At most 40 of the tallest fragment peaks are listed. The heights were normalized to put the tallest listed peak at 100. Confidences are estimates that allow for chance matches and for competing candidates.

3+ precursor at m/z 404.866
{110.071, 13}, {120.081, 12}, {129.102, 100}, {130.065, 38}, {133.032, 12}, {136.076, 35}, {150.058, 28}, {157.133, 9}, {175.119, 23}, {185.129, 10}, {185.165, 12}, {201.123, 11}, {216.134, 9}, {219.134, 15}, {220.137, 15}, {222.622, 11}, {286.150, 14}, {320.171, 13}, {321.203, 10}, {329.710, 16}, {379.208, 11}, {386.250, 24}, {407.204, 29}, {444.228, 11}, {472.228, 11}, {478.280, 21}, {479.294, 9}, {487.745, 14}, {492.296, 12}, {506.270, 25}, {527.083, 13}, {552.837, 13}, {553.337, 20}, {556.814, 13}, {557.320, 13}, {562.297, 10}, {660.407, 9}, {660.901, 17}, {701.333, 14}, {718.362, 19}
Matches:
1. REWTQKYAM: 99%
Backbone bonds with an ion: 4 of 8; Neutral mass: 1211.576 Da
What each peak is:
mz,ion
136.08,immonium Y
150.06,y1
286.15,b2
701.33,b5
487.75,b7-H2O++
472.23,b3
444.23,a3

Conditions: The study covers Escherichia coli and Homo sapiens. Experimental condition: strain: A549; material: cells. The peptides were measured without protease digestion. Instrument used: Orbitrap Exploris 480. Fragmentation used: HCD.